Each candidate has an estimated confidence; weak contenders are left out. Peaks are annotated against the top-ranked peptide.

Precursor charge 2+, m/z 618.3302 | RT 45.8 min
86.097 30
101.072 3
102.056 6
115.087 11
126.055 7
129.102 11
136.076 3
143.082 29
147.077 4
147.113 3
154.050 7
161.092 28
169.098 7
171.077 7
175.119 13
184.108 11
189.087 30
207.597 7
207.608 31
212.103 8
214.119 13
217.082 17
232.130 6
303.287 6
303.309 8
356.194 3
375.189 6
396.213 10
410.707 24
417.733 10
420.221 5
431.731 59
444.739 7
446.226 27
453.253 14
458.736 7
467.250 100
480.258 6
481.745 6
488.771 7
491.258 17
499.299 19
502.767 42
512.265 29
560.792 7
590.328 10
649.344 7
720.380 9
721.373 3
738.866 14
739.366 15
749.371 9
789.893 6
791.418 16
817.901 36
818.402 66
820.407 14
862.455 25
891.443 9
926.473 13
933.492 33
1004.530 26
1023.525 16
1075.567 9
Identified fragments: 161.092 -> y2+ +AA, 232.130 -> y3+ +A, 649.344 -> b6+, 720.380 -> b7+ +A, 791.418 -> b8+ +A, 396.213 -> b8++, 862.455 -> b9+ +A, 431.731 -> b9++, 933.492 -> b10+ +A, 467.250 -> b10++, 1004.530 -> b11+ +A, 502.767 -> b11++, 1075.567 -> b12+ +A, 143.082 -> y2-H2O+, 214.119 -> y3-H2O+, 458.736 -> b10-NH3++, 86.097 -> imm L/I, 101.072 -> imm Q
Interpretation: LAQQHAAAAAAAAA, probability 99%
Monoisotopic mass: 1234.6418 Da | Mass error: +3.2 ppm | Bonds covered: 7 of 13 | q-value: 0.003 | Protein: F-box-like/WD repeat-containing protein TBL1XR1 (Tbl1xr1, Q8BHJ5) | Measured neutral mass: 1234.646 Da | Order not fixed by the main ion series: L1-A6

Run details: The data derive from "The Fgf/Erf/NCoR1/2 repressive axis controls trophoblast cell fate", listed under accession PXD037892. Species sampled: Mus musculus. The sample: strain: TSGFP trophoblast stem cell line; material: trophoblast stem cells; genotype: Tbl1x-3xFlag overexpression; treatment: PD0325901; dose: 3 µM; extract: anti-FLAG co-immunoprecipitation of nuclear extract, on-bead digest; method: Q Exactive HF. The protease here was trypsin. Method used for fragmentation: HCD.